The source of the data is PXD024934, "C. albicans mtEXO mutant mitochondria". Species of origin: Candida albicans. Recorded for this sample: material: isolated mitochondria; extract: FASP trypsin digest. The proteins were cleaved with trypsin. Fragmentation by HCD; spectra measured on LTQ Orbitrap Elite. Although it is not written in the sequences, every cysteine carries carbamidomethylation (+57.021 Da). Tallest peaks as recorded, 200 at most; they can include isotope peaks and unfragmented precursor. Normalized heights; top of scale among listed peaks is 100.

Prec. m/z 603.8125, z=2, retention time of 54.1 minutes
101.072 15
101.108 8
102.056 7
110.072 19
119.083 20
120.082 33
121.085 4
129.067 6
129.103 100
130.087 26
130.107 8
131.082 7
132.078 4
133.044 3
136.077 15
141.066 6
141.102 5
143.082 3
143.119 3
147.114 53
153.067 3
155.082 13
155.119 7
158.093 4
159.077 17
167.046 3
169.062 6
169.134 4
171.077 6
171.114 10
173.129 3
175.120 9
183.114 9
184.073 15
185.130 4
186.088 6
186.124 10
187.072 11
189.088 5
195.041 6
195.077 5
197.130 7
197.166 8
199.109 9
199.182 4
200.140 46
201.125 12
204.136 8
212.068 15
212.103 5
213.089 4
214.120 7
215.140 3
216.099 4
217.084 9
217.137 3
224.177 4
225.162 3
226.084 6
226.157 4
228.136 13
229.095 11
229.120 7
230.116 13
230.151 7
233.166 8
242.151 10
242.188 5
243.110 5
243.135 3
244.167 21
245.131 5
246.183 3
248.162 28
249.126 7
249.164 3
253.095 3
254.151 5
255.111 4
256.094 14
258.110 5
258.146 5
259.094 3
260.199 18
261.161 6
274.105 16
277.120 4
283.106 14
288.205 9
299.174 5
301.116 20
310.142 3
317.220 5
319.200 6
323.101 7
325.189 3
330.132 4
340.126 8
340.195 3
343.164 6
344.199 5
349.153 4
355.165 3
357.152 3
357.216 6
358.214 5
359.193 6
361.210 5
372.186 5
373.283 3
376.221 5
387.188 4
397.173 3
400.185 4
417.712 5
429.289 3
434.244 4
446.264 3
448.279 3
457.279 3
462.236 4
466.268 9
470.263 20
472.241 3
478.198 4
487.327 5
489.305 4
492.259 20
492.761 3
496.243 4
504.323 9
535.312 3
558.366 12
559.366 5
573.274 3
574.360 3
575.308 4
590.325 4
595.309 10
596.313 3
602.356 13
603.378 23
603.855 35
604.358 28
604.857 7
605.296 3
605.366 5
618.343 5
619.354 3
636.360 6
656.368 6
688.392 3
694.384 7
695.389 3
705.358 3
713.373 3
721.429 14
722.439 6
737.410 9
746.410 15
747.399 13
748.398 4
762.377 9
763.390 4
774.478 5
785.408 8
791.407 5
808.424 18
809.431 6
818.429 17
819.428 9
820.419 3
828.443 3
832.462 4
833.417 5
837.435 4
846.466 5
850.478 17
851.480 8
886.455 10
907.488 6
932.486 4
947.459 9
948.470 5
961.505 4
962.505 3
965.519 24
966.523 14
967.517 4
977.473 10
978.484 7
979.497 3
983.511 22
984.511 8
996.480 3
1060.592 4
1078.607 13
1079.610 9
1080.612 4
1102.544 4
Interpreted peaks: 129.103: y1-H2O, 147.114: y1, 130.087: y1-NH3, 260.199: y2, 850.478: y7, 212.068: b2-NH3, 101.072: immonium Q, 136.077: immonium Y, 721.429: y6, 558.366: y5, 229.095: b2, 101.108: immonium K, 851.480: y7 13C, 130.107: y1-H2O 13C, 340.126: b3-NH3, 102.056: immonium E, 722.439: y6 13C, 487.327: y4, 559.366: y5 13C, 832.462: y7-H2O, 961.505: y8-NH3, 357.152: b3, 373.283: y3, 962.505: y8-NH3 13C
Candidate: NNQEYANIIK
Chance of being right: 99%
Formula: C52H83N15O18
Error: +5.3 ppm
Explained intensity: 21%
Bonds covered: 8 of 9
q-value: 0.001
Protein: Cam1-1p (CAM1-1, A0A1D8PNN8)
Precursor neutral mass: 1205.610 Da
Further peaks fit a co-eluting peptide: KLDLTTSSLTK/2 at m/z 603.85, with 242.188: b2, 248.162: y2, 357.216: b3, 448.279: y4, 535.312: y5, 636.360: y6, 737.410: y7, 846.466: b8, 965.519: y9, 1060.592: b10, 1078.607: y10